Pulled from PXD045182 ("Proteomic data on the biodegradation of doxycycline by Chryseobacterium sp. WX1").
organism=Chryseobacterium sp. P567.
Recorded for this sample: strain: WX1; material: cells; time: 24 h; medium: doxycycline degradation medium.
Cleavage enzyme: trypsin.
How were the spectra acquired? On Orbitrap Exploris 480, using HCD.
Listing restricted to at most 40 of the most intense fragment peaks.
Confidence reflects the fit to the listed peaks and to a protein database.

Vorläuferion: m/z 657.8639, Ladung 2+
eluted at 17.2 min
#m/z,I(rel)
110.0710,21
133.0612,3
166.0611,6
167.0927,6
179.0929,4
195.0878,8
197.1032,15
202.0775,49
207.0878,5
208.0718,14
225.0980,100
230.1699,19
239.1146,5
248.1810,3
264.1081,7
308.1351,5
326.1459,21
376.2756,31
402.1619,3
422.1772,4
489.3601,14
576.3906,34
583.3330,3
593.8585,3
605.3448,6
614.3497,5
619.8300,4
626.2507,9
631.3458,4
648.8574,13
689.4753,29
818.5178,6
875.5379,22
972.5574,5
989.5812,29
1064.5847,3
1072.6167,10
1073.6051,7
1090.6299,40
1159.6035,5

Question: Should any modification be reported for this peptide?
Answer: Yep: a TMT 6/10/11-plex tag on K10.

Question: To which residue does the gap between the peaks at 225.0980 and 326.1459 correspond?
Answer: With a residue mass of 101.0477, threonine (T) matches the gap of 101.0479.

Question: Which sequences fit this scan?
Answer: SHTNGELSLK[+229.1629] - secure

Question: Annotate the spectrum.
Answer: [(376.2756, "y1"), (489.3601, "y2"), (576.3906, "y3"), (689.4753, "y4"), (818.5178, "y5"), (875.5379, "y6"), (989.5812, "y7"), (1090.6299, "y8"), (614.3497, "y9^2"), (225.0980, "b2"), (326.1459, "b3"), (626.2507, "b6"), (972.5574, "y7-NH3"), (1072.6167, "y8-H2O"), (1073.6051, "y8-NH3"), (605.3448, "y9-H2O^2"), (207.0878, "b2-H2O"), (308.1351, "b3-H2O"), (422.1772, "b4-H2O"), (197.1032, "a2"), (648.8574, "precursor-H2O^2"), (239.1146, "int. HT"), (402.1619, "int. TNGE"), (110.0710, "H immonium"), (230.1699, "intact tag")]